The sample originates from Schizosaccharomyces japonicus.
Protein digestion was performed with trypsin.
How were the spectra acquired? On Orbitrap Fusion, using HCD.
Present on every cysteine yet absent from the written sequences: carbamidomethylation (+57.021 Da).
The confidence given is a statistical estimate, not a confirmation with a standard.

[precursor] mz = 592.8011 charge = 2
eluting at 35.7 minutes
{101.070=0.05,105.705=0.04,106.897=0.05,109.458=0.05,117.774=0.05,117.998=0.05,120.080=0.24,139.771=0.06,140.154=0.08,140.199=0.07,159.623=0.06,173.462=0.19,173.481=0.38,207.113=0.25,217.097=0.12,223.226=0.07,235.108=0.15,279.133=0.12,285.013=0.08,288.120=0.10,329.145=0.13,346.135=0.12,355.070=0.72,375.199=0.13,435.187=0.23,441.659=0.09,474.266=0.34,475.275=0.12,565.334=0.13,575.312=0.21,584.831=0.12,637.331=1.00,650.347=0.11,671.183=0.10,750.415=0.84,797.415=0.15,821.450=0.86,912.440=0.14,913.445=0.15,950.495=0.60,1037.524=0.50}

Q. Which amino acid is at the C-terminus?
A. Arginine [R].

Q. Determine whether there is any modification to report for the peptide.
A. No.

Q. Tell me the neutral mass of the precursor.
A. With 1.00728 as the proton mass, (m/z − 1.00728) × 2 = 1183.588 Da.

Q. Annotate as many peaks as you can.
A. 375.199 [y3 +AER], 474.266 [y4 +V], 637.331 [y5 +Y], 750.415 [y6 +L], 821.450 [y7 +A], 950.495 [y8 +E], 1037.524 [y9 +S], 235.108 [b2 +FS], 435.187 [b4 +EA], 217.097 [b2-H2O], 207.113 [a2], 288.120 [int SEA], 120.080 [Imm-F]

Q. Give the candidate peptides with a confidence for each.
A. FSEALYVAER
Posterior probability: 99%
Next best: none

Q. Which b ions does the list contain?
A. b2 and b4.